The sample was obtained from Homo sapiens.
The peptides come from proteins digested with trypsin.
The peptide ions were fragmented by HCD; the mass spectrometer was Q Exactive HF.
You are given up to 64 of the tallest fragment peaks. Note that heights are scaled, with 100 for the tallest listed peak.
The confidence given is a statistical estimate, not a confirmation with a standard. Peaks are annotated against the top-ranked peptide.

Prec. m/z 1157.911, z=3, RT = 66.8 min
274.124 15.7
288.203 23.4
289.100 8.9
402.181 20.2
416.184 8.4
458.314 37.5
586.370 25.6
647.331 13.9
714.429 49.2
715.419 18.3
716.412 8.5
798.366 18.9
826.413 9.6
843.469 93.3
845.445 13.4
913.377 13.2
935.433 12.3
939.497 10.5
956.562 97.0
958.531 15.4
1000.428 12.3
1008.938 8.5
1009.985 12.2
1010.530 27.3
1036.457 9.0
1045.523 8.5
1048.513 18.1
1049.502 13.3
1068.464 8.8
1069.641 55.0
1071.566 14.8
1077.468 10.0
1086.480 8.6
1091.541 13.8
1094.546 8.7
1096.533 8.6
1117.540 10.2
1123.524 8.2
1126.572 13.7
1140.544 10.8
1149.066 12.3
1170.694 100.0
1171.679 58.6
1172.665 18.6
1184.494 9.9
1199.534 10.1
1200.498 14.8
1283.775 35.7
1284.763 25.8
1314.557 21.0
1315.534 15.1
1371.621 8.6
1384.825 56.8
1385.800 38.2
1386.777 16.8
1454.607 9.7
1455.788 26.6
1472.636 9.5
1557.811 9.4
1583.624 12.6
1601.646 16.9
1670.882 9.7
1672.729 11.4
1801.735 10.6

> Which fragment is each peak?
m/z 288.203: y2
m/z 458.314: y4
m/z 586.370: y5
m/z 714.429: y6
m/z 843.469: y7
m/z 956.562: y8
m/z 1069.641: y9
m/z 1170.694: y10
m/z 1283.775: y11
m/z 1384.825: y12
m/z 274.124: b2
m/z 402.181: b3
m/z 798.366: b7
m/z 935.433: b8
m/z 1048.513: b9
m/z 1199.534: b10
m/z 1314.557: b11
m/z 1472.636: b13
m/z 1601.646: b14
m/z 1801.735: b16
m/z 1454.607: b13-H2O
m/z 1583.624: b14-H2O
m/z 289.100: internal-C[Carbamidomethyl]Q

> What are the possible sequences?
LC[Carbamidomethyl]QPEGIHIC[Trioxidation]DGTEAENTATLTLLEQQGLIR
Probability correct: 0.90
Also possible: none close

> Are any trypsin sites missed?
Missed cleavages: none.